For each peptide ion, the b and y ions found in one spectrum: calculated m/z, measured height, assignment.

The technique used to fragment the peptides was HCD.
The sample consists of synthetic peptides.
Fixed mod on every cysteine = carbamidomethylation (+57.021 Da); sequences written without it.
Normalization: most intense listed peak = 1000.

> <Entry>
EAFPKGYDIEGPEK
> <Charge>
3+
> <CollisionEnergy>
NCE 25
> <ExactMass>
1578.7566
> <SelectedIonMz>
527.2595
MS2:
147.1128 = 100 y1
201.0870 = 90 b2
215.6185 = 20 y4²⁺
276.1554 = 20 y2
280.1397 = 20 y5²⁺
336.6818 = 100 y6²⁺
373.2082 = 90 y3
394.1953 = 20 y7²⁺
430.2296 = 740 y4
475.7269 = 10 y8²⁺
559.2722 = 1000 y5
568.2852 = 180 y10²⁺
616.8115 = 960 y11²⁺
672.3563 = 190 y6
690.3457 = 390 y12²⁺
725.8643 = 80 y13²⁺
787.3832 = 100 y7
908.4149 = 60 b8
950.4465 = 10 y8
1007.4680 = 80 y9
1135.5630 = 10 y10
$$$$

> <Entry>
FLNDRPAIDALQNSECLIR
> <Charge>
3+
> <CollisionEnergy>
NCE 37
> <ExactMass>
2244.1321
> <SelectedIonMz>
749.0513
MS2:
175.1190 = 480 y1
261.1598 = 180 b2
288.2030 = 180 y2
375.2027 = 20 b3
401.2871 = 130 y3
407.7140 = 30 b7²⁺
464.2560 = 10 b8²⁺
521.7695 = 150 b9²⁺
557.2880 = 60 b10²⁺
561.3177 = 390 y4
646.3307 = 140 b5
690.3604 = 240 y5
743.3835 = 10 b6
777.3923 = 470 y6
778.3968 = 170 b14²⁺
800.4116 = 30 y14²⁺
814.4206 = 150 b7
878.4622 = 40 y15²⁺
891.4353 = 870 y7
927.5047 = 80 b8
992.9971 = 120 y17²⁺
1019.4938 = 510 y8
1042.5316 = 1000 b9
1049.5391 = 20 y18²⁺
1113.5687 = 560 b10
1132.5779 = 80 y9
1203.6150 = 60 y10
1226.6528 = 170 b11
1318.6420 = 30 y11
1354.7114 = 40 b12
$$$$

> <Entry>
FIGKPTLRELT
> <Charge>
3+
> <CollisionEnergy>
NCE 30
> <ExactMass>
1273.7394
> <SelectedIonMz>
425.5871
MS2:
120.0655 = 110 y1
261.1598 = 50 b2
415.2425 = 450 y7²⁺
457.2845 = 60 b8²⁺
479.2900 = 60 y8²⁺
507.8008 = 150 y9²⁺
518.2933 = 50 y4
521.8058 = 30 b9²⁺
564.3428 = 150 y10²⁺
578.3478 = 10 b10²⁺
631.3774 = 80 y5
732.4250 = 120 y6
829.4778 = 1000 y7
1014.5942 = 20 y9
$$$$

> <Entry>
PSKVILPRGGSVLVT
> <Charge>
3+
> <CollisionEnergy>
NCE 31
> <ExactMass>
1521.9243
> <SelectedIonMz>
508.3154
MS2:
120.0655 = 430 y1
157.0972 = 20 b3²⁺
185.0921 = 40 b2
219.1339 = 150 y2
313.1870 = 140 b3
412.2554 = 150 b4
525.3395 = 70 b5
546.8298 = 110 b11²⁺
596.3641 = 840 b12²⁺
638.4236 = 80 b6
652.9061 = 1000 b13²⁺
702.4403 = 120 b14²⁺
1092.6523 = 20 b11
1191.7208 = 80 b12
1304.8049 = 50 b13
$$$$

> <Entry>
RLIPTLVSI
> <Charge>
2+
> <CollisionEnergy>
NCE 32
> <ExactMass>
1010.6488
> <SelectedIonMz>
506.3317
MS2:
132.1019 = 210 y1
219.1339 = 690 y2
270.1924 = 10 b2
291.1921 = 10 b5²⁺
318.2024 = 20 y3
383.2765 = 130 b3
440.7844 = 20 b8²⁺
581.3770 = 290 b5
694.4610 = 1000 b6
793.5294 = 570 b7
880.5615 = 140 b8
$$$$

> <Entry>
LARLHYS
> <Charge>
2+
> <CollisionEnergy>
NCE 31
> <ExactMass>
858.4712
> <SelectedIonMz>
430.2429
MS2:
106.0499 = 10 y1
269.1132 = 150 y2
296.1899 = 300 b5²⁺
341.2296 = 120 b3
377.7216 = 60 b6²⁺
406.1721 = 20 y3
454.3136 = 60 b4
591.3726 = 1000 b5
675.3573 = 50 y5
746.3944 = 130 y6
$$$$

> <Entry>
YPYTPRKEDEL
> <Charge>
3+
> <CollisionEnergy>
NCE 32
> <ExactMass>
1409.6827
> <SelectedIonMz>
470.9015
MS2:
132.1019 = 150 y1
261.1234 = 250 b2
395.2087 = 20 y6²⁺
443.7351 = 60 y7²⁺
494.2589 = 250 y8²⁺
575.7800 = 330 b9²⁺
624.3170 = 1000 y10²⁺
633.3090 = 30 y5
789.4101 = 20 y6
886.4629 = 330 y7
987.5106 = 290 y8
1150.5527 = 130 b9
$$$$